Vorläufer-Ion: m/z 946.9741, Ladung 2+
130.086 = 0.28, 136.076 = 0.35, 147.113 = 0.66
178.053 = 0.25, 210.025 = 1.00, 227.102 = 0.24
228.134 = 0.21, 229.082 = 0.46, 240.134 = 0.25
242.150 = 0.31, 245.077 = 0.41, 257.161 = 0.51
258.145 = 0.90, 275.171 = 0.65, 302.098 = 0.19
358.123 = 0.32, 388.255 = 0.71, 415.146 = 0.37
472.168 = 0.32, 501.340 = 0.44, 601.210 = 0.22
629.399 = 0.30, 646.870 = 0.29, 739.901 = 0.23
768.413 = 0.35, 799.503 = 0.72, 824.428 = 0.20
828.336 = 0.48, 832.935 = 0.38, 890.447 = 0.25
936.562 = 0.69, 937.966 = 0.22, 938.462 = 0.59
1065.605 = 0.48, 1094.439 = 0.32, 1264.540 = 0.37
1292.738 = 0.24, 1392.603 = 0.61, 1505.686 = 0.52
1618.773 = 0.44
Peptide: (+42.01)-ADEGGENLEHGLQLLQK (99%)
Mods: acetylation on the N-terminus
Elemental formula: C80H129N23O30
Precursor error: +3.2 ppm
Explained intensity: 88%
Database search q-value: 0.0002
Taxon: Porites lobata
Peak identities: {"y(1)-NH3": 130.086, "y(1)": 147.113, "internal NL": 228.134, "b(2)": 229.082, "internal LQ": 242.150, "internal DE": 245.077, "y(2)-H2O": 257.161, "y(2)-NH3": 258.145, "y(2)": 275.171, "internal DEG": 302.098, "b(3)": 358.123, "y(3)": 388.255, "b(4)": 415.146, "b(5)": 472.168, "y(4)": 501.340, "b(6)": 601.210, "y(5)": 629.399, "y(11)++": 646.870, "y(13)++": 739.901, "y(14)++": 768.413, "y(7)": 799.503, "y(15)-NH3++": 824.428, "b(8)": 828.336, "y(15)++": 832.935, "y(16)++": 890.447, "y(8)": 936.562, "precursor-H2O++": 937.966, "precursor-NH3++": 938.462, "y(9)": 1065.605, "b(10)": 1094.439, "b(12)": 1264.540, "y(11)": 1292.738, "b(13)": 1392.603, "b(14)": 1505.686, "b(15)": 1618.773}

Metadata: Derived from Porites lobata. Recorded for this sample: material: coral fragment; extract: host S9 post-mitochondrial protein fraction, tryptic digest. Digest: trypsin. The peptide ions were fragmented by HCD; the mass spectrometer was Q Exactive.